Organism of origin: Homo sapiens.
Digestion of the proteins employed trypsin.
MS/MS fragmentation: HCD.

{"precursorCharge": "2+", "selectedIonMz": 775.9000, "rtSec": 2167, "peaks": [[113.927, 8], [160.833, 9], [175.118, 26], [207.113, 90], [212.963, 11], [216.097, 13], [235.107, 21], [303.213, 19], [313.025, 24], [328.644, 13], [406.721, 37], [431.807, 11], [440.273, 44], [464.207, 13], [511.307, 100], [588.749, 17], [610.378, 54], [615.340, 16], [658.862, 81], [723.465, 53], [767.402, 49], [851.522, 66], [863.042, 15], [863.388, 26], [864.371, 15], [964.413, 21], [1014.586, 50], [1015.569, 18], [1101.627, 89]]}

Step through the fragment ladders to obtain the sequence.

Precursor: m/z 775.9000; charge: 2+; neutral mass: 1549.785 Da.

y series, reading in from the C-terminus, initial value water plus a proton (19.018):
y1 175.118: +156.100 = R
y2 303.213: +128.095 = K
y3 440.273: +137.060 = H
y4 511.307: +71.034 = A
y5 610.378: +99.071 = V
y6 723.465: +113.087 = L/I
y7 851.522: +128.057 = Q
y8 1014.586: +163.064 = Y
y9 1101.627: +87.041 = S
What remains between the final y ion and the whole peptide (MH+)? 449.17 = a gap that this step does not resolve

From these steps alone: {449.17}SYQLVAHKR. L = Leu or Ile.

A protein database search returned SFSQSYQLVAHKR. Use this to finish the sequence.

SFSQ accounts for the 449.17 gap (calc. 449.191).
Its calculated mass is 1549.800 Da, and the precursor gives 1549.785.

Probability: 0.90
Fragment ions: 175.118 is y_1+, 207.113 is a_2+, 216.097 is SQ internal, 235.107 is b_2+, 303.213 is y_2+, 440.273 is y_3+, 511.307 is y_4+, 610.378 is y_5+, 615.340 is y_10++, 658.862 is y_11++, 723.465 is y_6+, 767.402 is precursor-NH3++, 851.522 is y_7+, 1014.586 is y_8+, 1101.627 is y_9+